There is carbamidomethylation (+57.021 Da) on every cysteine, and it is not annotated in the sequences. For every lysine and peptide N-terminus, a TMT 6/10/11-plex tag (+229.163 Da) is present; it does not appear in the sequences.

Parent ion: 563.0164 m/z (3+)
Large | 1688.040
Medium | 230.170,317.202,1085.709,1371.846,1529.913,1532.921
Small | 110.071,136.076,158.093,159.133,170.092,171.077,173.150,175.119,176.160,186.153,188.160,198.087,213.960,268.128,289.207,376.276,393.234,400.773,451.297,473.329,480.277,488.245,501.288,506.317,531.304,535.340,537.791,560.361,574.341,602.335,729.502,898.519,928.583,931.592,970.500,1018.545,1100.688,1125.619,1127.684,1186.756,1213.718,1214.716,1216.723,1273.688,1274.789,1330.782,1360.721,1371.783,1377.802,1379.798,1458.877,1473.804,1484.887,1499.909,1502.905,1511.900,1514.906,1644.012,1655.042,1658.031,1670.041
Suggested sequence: SPSTPAKSPK (confidence 99%)
Modifications: only the fixed ones | Calculated mass: 1686.0285 Da | Mass error: -0.6 ppm | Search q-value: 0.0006 | From protein: Myb-binding protein 1A (MYBBP1A, Q9BQG0) | Protein positions: 1241-1250 | Observed mass: 1686.027 Da
Interpreted peaks:
376.276  y1
473.329  y2
560.361  y3
1085.709  y6
1186.756  y7
317.202  b1
501.288  b3
602.335  b4
1127.684  b7
1214.716  b8
289.207  a1
574.341  a4
230.170  whole tag

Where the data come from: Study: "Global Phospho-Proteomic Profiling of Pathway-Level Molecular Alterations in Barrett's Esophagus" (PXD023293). organism=Homo sapiens. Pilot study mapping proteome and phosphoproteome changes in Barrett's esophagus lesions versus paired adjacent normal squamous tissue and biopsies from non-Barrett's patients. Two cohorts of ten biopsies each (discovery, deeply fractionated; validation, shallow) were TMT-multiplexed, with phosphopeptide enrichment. Recorded for this sample: material: esophageal biopsy; multiplexed: Barrett's esophagus, paired adjacent normal and non-Barrett's control biopsies. Enzymatic digestion was performed using trypsin. The spectra were recorded on Q Exactive HF-X. Fragments with a clear isotope pattern were recalculated as singly charged ions.